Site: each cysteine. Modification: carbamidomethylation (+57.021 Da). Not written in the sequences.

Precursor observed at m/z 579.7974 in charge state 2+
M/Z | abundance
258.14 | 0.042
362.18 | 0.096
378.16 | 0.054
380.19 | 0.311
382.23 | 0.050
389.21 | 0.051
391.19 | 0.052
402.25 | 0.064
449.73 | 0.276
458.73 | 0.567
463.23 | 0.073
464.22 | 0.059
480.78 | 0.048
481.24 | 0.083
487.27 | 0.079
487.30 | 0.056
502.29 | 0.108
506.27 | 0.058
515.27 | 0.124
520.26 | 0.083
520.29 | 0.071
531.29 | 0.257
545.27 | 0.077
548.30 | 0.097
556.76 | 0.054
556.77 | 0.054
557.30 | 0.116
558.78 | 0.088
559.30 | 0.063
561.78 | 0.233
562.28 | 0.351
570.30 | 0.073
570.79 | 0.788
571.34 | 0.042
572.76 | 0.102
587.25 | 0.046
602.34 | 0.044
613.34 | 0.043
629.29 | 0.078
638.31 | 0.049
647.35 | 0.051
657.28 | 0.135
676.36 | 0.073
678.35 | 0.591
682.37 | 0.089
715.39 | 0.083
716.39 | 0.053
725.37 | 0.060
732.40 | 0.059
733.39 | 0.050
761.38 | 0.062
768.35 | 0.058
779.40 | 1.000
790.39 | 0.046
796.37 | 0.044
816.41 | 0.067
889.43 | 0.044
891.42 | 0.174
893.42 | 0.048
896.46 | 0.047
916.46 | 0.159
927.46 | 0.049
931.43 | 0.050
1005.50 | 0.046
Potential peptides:
1) ELHTFEGLGR: firm
PTMs: none
Formula: C51H79N15O16
Monoisotopic mass: 1157.5829 Da
Precursor mass error: -2.3 ppm
Intensity explained: 57%
Neutral mass: 1157.580 Da
Order taken from the database: G7-L8, G9-R10
Ion assignments: 362.18 (b3-H2O), 378.16 (internal TFE), 380.19 (b3), 402.25 (y4), 449.73 (y8-H2O^2+), 458.73 (y8^2+), 463.23 (b4-H2O), 481.24 (b4), 506.27 (y9-H2O^2+), 515.27 (y9^2+), 531.29 (y5), 570.79 (precursor-H2O^2+), 678.35 (y6), 761.38 (y7-H2O), 779.40 (y7), 796.37 (b7-H2O), 916.46 (y8), 927.46 (b8)

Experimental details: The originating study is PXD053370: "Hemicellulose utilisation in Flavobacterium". Sample from Flavobacterium sp. F52. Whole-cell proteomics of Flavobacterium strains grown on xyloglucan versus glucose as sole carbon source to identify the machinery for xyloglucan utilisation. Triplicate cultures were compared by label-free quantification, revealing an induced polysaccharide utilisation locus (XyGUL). Experimental condition: material: whole cells; medium: minimal A medium with glucose. The proteins underwent trypsin digestion. Measured on Orbitrap Fusion.